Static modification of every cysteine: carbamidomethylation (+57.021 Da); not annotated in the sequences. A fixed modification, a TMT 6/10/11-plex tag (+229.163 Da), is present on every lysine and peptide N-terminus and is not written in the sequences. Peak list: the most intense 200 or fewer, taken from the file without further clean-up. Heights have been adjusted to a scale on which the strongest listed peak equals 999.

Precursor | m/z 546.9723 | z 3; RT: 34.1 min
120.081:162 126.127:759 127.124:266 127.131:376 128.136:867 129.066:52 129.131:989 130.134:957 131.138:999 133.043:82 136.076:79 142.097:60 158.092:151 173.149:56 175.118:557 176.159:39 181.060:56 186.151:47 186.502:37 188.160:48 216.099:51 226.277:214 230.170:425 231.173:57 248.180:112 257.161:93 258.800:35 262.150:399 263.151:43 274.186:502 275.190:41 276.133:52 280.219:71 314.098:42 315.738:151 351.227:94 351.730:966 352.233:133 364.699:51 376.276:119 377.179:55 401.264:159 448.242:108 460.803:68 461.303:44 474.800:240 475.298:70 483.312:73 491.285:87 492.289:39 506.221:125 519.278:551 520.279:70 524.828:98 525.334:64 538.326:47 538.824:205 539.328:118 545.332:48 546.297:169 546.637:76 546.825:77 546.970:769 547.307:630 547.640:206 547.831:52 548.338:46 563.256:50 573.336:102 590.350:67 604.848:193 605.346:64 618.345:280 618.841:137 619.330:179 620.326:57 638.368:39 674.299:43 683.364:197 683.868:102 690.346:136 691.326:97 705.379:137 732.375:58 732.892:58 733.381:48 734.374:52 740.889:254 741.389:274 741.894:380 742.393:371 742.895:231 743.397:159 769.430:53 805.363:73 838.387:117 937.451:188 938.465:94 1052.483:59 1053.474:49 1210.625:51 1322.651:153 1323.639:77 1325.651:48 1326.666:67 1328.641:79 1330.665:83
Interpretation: KDVFQCEVR (secure, 99%)
PTMs: only the fixed ones; Chemical formula: C66[13C]8H121N17[15N]2O20S; Calculated monoisotopic mass: 1637.8965 Da; Error: -0.9 ppm; Matched intensity: 60%; Bond coverage: 7 of 8; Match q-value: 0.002; Organism: Homo sapiens; Cleavage: one end was not made by the enzyme
Fragment assignments: 120.081 (immonium F), 126.127 (reporter), 127.124 (reporter), 127.131 (reporter), 128.136 (reporter), 129.131 (reporter), 130.134 (reporter), 131.138 (reporter), 133.043 (immonium C(cam)), 158.092 (y1-NH3), 175.118 (y1), 230.170 (tag ion), 231.173 (tag ion M+1), 257.161 (y2-NH3), 274.186 (y2), 275.190 (y2 M+1), 351.730 (b2(2+)), 352.233 (b2(2+) M+1), 401.264 (b3(2+)), 474.800 (b4(2+)), 475.298 (b4(2+) M+1), 538.824 (b5(2+)), 539.328 (b5(2+) M+1), 546.970 (precursor(3+)), 547.307 (precursor(3+) M+1), 547.640 (precursor(3+) M+2), 563.256 (y4), 674.299 (y5-NH3), 683.364 (b7(2+)), 683.868 (b7(2+) M+1), 691.326 (y5), 732.892 (b8(2+)), 838.387 (y6), 937.451 (y7), 1052.483 (y8)

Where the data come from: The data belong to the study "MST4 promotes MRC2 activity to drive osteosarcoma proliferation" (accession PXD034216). Origin (species): Homo sapiens. The study examines how the kinase MST4 drives osteosarcoma cell proliferation. SaOS-2 osteosarcoma cells overexpressing MST4 were compared with empty-vector control cells (three dish replicates each) by TMT-labelled quantitative proteomics, with follow-up PRM validation and siRNA knockdown of candidate proteins. Sample conditions: strain: SaOS-2; material: osteosarcoma cells; tmt mix: MST4 overexpression and empty vector control, three replicates each. Peptides were produced with trypsin as the protease. Which instrument and fragmentation? Orbitrap Fusion and HCD.